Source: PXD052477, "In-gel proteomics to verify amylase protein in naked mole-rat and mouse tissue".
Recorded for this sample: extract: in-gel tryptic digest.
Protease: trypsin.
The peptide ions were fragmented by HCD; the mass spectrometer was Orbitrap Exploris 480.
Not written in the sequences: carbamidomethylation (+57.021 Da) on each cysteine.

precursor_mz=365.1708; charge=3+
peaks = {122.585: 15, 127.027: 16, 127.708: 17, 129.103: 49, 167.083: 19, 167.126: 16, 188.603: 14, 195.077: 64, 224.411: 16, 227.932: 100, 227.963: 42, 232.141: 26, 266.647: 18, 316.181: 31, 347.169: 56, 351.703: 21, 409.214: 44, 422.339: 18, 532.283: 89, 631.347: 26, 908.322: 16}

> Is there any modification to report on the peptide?
Yes. On the peptide: oxidation on M2.

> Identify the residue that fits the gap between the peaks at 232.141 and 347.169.
The residue mass of aspartate (D) is 115.027, which matches the gap of 115.028.

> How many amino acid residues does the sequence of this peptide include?
The peptide is 10 residues long.

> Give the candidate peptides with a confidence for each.
EM[Oxidation]DAVGKDGR
Conf.: 99%
Not ruled out: -

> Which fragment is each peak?
y2 232.141, y5 2+ 266.647, y6 2+ 316.181, y3 347.169, y7 2+ 351.703, y8 2+ 409.214, y5 532.283, y6 631.347

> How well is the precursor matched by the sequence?
Theory gives m/z 365.1696; the error is then +3.3 ppm.

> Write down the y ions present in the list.
y2, y3, y5, y6, y7 and y8.

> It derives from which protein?
Carbamoyl-phosphate synthase [ammonia], mitochondrial (CPS1, A0A0P6J923, Heterocephalus glaber), residues 1178 to 1187; the same sequence is also encoded elsewhere (other genes: 1).